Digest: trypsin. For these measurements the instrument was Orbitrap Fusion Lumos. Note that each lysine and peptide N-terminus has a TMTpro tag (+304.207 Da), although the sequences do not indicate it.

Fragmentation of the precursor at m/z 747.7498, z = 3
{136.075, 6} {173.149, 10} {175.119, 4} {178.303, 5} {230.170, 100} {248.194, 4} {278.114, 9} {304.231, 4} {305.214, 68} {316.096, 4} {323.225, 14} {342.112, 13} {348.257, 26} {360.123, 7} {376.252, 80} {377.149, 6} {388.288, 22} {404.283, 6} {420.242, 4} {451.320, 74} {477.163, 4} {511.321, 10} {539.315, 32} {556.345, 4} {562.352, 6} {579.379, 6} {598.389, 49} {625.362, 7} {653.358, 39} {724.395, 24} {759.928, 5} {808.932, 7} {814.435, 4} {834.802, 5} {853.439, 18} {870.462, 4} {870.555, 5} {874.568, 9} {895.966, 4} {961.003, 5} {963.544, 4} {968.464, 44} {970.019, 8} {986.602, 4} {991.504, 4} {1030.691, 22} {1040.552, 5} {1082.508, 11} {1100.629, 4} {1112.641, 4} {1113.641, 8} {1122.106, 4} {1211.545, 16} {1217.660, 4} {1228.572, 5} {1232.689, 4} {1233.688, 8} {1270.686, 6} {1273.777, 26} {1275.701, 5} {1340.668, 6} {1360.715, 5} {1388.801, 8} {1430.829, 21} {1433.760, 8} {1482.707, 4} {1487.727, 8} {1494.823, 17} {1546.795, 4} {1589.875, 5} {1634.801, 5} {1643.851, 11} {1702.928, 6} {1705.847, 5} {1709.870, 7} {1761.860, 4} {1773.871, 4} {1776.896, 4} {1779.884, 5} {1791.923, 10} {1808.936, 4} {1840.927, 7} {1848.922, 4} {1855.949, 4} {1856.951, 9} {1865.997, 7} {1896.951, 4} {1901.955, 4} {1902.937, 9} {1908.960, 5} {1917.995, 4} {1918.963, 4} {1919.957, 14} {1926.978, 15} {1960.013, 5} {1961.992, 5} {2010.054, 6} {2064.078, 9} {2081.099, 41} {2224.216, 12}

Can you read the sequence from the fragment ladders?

With m/z 747.7498 and charge 3+, the precursor has a neutral mass of 2240.228 Da.

y ladder, read from the C-terminal end, beginning with water plus a proton (19.018):
y1 451.320: +432.302 = K(+304.21)
y2 598.389: +147.069 = F
y3 1030.691: +432.302 = K(+304.21)
y5 1273.777: +243.086 = a gap that could be D + Q, or E + N, or G + W
y6 1388.801: +115.024 = D
y(n) 1702.928: +314.127 = a gap that could be Q + W
y(n) 1865.997: +163.069 = Y
Last y ion to whole peptide (MH+): 375.24 = A with the terminal +304.21

b ions: N-terminus first, starting mass one proton (1.007):
b1 376.252: +375.245 = A with the terminal +304.21
b2 539.315: +163.063 = Y
b3 653.358: +114.043 = N
b4 724.395: +71.037 = A
b5 853.439: +129.044 = E
b6 968.464: +115.025 = D
b7 1082.508: +114.044 = N
b8 1211.545: +129.037 = E
b9 1643.851: +432.306 = K(+304.21)
Spacing between the final b ion and MH+ minus water: 579.37 = a gap that could be F + K(+304.21)

Matched to AYNAEDNEKFK, 2240.226 Da calc.

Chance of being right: 99%
Peak annotations: 376.252 (b1) | 451.320 (y1) | 305.214 (intact tag) | 598.389 (y2) | 968.464 (b6) | 653.358 (b3) | 539.315 (b2) | 1273.777 (y5) | 348.257 (a1) | 724.395 (b4) | 1030.691 (y3) | 853.439 (b5) | 1211.545 (b8) | 1643.851 (b9) | 1082.508 (b7) | 511.321 (a2) | 278.114 (internal-YN) | 1388.801 (y6) | 625.362 (a3) | 1865.997 (y10) | 1702.928 (y9) | 136.075 (imm(Y)) | 562.352 (internal-EK) | 895.966 (b10++)